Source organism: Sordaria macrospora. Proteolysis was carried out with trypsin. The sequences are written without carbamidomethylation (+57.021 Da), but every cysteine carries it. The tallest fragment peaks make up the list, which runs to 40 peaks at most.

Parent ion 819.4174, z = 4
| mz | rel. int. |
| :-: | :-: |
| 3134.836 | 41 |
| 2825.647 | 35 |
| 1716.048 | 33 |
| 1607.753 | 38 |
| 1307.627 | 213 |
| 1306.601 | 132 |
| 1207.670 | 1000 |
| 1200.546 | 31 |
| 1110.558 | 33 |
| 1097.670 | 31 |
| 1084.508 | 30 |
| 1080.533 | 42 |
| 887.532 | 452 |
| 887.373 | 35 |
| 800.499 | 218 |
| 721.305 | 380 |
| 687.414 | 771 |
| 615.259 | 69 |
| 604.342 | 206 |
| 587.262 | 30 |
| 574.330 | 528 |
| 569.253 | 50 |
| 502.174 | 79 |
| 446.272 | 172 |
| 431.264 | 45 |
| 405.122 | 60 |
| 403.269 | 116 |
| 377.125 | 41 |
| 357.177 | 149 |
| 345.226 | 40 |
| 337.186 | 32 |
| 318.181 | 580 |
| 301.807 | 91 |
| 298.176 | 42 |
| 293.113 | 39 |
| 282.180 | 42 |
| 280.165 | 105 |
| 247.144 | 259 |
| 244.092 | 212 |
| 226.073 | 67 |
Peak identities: 345.226 (y3 +AVR), 446.272 (y4 +T), 574.330 (y5 +Q), 687.414 (y6 +L), 800.499 (y7 +I), 887.532 (y8 +S), 1097.670 (y10 +PL), 244.092 (b2 +NE), 357.177 (b3 +L), 587.262 (b5 +TE), 569.253 (b5-H2O), 280.165 (int(PLS-H2O)), 293.113 (int(EY)), 298.176 (int(PLS))
Rank 1: NELTEYEVSLLEEHEFSAGPLSILQTAVR [90%]
Monoisotopic mass: 3273.6405 Da
Error: -0.0 ppm
Explained intensity: 43%
Bonds covered: 10 of 28
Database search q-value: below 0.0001
Protein's organism: Sordaria macrospora
Precursor neutral mass: 3273.640 Da
Order taken from the database: N1-E2, T4-E5, Y6-G19, P20-L21, A27-R29